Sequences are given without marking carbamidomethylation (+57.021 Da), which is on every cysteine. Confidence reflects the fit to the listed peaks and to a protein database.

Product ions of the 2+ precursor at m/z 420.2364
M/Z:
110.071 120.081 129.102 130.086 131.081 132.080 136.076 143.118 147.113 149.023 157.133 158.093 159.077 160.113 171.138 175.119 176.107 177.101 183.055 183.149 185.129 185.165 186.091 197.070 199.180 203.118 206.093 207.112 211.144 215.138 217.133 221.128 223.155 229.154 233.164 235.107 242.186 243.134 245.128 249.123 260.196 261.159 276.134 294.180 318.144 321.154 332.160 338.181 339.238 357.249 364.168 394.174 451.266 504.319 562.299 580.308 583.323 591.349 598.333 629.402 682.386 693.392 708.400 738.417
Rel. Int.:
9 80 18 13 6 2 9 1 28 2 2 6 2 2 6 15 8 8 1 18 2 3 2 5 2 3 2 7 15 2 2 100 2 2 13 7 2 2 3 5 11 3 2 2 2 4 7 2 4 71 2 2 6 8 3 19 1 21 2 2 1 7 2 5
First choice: TFSFPLK
Posterior probability: 99%
Modified residues: none; Molecular formula: C42H62N8O10; Calculated mass: 838.4589 Da; Share of listed intensity explained: 71%; Specificity: one end was not made by the enzyme
Assignments: 120.08 [F immonium] | 129.10 [y1-H2O] | 130.09 [y1-NH3] | 147.11 [y1] | 183.15 [internal-PL-CO] | 207.11 [internal-FS-CO] | 211.14 [internal-PL] | 217.13 [internal-FP-CO] | 221.13 [a2] | 235.11 [internal-FS] | 242.19 [y2-H2O] | 245.13 [internal-FP] | 249.12 [b2] | 260.20 [y2] | 318.14 [b3-H2O] | 332.16 [internal-SFP] | 339.24 [y3-H2O] | 357.25 [y3] | 504.32 [y4] | 591.35 [y5] | 738.42 [y6]

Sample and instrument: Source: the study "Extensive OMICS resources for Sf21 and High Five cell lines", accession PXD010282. Organisms in this study: Spodoptera frugiperda and Trichoplusia ni. Proteins were subjected to digestion with trypsin. Fragment m/z values are singly charged equivalents where a charge could be assigned, and as recorded otherwise.